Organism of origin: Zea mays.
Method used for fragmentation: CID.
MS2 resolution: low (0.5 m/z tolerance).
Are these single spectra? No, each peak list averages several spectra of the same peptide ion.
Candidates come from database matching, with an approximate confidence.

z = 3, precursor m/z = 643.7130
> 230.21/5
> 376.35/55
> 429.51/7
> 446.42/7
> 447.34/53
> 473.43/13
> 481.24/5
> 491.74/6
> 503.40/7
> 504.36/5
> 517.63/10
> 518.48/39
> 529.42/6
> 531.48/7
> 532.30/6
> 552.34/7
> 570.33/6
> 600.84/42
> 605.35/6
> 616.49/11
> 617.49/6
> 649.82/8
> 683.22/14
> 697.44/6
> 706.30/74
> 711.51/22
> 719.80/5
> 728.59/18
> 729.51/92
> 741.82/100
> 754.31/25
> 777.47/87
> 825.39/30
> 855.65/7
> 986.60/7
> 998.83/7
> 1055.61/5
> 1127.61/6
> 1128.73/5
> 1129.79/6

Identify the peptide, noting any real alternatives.
[TMT6plex]-TVVSIPC[Carbamidomethyl]GPSALAAK[TMT6plex] 0.99

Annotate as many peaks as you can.
y1+ at 376.35 | y2+ at 447.34 | y3+ at 518.48 | b3+ at 529.42 | y9++ at 552.34 | y10++ at 600.84 | b10-H2O++ at 605.35 | b4+ at 616.49 | b11++ at 649.82 | b12-H2O++ at 697.44 | b12++ at 706.30 | b5-H2O+ at 711.51 | b5+ at 729.51 | b13++ at 741.82 | b14++ at 777.47 | b7+ at 986.60

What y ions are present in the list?
y1, y2, y3, y9 and y10.